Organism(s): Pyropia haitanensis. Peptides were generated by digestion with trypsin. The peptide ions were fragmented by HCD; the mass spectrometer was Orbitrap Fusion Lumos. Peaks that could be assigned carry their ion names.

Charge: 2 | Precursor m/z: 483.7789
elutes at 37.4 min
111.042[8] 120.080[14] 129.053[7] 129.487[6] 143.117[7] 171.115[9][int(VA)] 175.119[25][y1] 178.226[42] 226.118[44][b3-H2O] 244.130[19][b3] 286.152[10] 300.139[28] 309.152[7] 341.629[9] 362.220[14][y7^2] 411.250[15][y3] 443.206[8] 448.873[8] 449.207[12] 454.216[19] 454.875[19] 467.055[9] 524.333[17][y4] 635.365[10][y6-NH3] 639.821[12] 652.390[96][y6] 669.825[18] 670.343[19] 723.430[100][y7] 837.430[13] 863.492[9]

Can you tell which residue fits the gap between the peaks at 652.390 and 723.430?
The two peaks differ by 71.040; this matches alanine (A), residue mass 71.037.

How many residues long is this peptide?
Residues: 10.

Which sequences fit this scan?
GSVAGALHVR (prob. 99%)

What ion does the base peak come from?
m/z 723.430: y7, the last 7 residues (AGALHVR), charge 1+.

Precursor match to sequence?
m/z (calc) = 483.7776; error = +2.7 ppm.